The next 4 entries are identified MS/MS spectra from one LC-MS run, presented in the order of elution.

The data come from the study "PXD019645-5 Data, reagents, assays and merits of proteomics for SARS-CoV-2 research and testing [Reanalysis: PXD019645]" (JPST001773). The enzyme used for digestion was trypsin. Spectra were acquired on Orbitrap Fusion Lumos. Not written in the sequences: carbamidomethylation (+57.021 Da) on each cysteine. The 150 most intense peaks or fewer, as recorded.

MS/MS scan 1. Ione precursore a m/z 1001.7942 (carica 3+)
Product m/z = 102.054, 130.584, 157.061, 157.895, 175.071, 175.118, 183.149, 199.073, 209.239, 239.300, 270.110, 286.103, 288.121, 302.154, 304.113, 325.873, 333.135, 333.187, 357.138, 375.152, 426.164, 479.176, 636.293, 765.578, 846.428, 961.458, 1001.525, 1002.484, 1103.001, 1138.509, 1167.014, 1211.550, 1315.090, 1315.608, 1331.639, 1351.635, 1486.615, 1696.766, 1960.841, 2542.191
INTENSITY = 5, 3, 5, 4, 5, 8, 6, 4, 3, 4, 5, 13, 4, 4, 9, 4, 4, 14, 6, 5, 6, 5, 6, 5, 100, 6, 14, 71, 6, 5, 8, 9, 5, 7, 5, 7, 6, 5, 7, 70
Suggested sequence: SSEASPLGAGRPHNASSADSYDPISTDASR
ID confidence: fairly high
Other candidates: none in contention
PTMs: none
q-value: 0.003
Fragment matches:
mz,ion
102.054,Imm-E
157.061,b2-H2O
175.071,b2
175.118,y1
270.110,internal SEA-H2O
286.103,b3-H2O
288.121,internal SEA
304.113,b3
333.187,y3
357.138,b4-H2O
375.152,b4
636.293,y6
846.428,y8
961.458,y9
1211.550,y11
2542.191,y25

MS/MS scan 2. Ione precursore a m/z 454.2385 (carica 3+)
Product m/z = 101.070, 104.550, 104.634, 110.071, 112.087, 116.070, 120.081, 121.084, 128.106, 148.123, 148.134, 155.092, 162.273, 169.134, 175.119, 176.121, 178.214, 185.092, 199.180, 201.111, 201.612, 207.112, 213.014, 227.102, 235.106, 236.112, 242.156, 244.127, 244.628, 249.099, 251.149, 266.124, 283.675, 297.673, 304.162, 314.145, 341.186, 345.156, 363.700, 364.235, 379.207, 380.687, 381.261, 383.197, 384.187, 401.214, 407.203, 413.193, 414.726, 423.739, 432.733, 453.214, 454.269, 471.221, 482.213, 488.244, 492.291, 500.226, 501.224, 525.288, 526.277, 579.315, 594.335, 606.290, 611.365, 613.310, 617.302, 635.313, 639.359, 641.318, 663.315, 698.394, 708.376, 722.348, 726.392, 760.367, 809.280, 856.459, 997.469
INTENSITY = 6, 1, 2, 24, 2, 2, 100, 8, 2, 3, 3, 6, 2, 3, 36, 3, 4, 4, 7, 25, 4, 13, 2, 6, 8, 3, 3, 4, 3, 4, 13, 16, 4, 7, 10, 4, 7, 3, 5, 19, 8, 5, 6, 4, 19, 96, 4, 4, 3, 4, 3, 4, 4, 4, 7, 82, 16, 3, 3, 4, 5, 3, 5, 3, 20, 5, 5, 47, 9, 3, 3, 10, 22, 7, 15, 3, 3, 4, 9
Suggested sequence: LLHQFSFSPER
ID confidence: high
Other candidates: none in contention
PTMs: none
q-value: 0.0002
Fragment matches:
mz,ion
101.070,Imm-Q
110.071,Imm-H
112.087,Imm-R-NH3
120.081,Imm-F
121.084,Imm-F iso1
175.119,y1
176.121,y1 iso1
185.092,internal SP
199.180,a2
201.111,y3^2
201.612,y3^2 iso1
207.112,internal FS-CO
227.102,internal PE
235.106,internal FS
236.112,internal FS iso1
251.149,internal LH
266.124,internal HQ
304.162,y2
363.700,b6^2
364.235,b3
379.207,internal LHQ
384.187,y3-NH3
401.214,y3
413.193,internal HQF
471.221,y4-NH3
488.244,y4
492.291,b4
500.226,internal HQFS
526.277,internal LHQF
611.365,a5
617.302,y5-H2O
635.313,y5
639.359,b5
698.394,a6
708.376,b6-H2O
722.348,y6
726.392,b6
997.469,y8

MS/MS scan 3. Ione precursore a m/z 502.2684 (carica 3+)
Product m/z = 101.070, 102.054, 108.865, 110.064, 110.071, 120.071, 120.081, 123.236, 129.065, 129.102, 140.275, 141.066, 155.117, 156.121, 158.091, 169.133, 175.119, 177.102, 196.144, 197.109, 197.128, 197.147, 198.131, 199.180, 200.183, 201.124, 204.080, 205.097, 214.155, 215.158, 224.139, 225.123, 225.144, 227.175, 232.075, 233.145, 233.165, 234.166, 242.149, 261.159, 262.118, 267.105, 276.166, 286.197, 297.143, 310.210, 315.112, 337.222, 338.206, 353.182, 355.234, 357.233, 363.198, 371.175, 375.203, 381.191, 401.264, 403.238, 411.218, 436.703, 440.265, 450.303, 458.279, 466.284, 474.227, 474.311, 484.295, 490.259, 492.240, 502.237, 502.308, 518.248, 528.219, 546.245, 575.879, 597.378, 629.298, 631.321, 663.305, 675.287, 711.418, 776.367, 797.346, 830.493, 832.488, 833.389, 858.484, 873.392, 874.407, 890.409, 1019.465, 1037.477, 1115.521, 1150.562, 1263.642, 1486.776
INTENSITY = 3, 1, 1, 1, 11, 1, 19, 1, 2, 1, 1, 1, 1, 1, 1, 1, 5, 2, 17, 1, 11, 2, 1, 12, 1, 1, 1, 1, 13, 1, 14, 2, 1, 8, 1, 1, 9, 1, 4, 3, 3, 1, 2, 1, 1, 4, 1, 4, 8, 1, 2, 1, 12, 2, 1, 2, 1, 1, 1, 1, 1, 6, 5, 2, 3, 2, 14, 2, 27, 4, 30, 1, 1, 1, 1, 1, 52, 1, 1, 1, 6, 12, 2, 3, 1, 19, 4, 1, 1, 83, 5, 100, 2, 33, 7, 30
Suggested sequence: QLILFGGFHESTR
ID confidence: high
Other candidates: none in contention
PTMs: none
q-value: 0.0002
Fragment matches:
mz,ion
101.070,a1
102.054,Imm-E
110.071,Imm-H
120.081,Imm-F
158.091,y1-NH3
175.119,y1
177.102,internal FG-CO
199.180,internal LI-CO
200.183,internal LI-CO iso1
205.097,internal FG
214.155,a2
215.158,a2 iso1
224.139,b2-H2O
225.123,b2-NH3
225.144,b2-H2O iso1
227.175,internal LI
233.165,internal LF-CO
234.166,internal LF-CO iso1
242.149,b2
261.159,internal LF
262.118,internal FGG
276.166,y2
337.222,b3-H2O
338.206,b3-NH3
355.234,b3
363.198,y3
375.203,internal LFGG
436.703,y8-H2O^2
450.303,b4-H2O
474.227,y4-H2O
492.240,y4
597.378,b5-H2O
629.298,y5
711.418,b7-H2O
776.367,y6
833.389,y7
858.484,b8-H2O
890.409,y8
1019.465,y9-H2O
1037.477,y9
1150.562,y10
1263.642,y11

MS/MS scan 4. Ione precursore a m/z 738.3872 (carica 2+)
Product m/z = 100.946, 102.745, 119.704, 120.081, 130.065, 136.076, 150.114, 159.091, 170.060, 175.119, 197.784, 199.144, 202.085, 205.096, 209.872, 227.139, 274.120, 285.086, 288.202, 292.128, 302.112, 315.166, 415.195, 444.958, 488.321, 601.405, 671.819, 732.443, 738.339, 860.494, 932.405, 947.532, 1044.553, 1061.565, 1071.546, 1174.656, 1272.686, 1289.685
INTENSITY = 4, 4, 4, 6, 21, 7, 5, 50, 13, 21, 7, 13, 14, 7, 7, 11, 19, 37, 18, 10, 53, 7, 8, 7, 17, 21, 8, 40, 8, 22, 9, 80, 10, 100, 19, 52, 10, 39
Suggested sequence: WDINSQMLTVLR
ID confidence: high
Other candidates: none in contention
PTMs: none
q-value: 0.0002
Fragment matches:
mz,ion
159.091,Imm-W
175.119,y1
274.120,a2
288.202,y2
302.112,b2
315.166,internal INS
415.195,b3
488.321,y4
601.405,y5
732.443,y6
860.494,y7
947.532,y8
1044.553,y9-NH3
1061.565,y9
1174.656,y10
1289.685,y11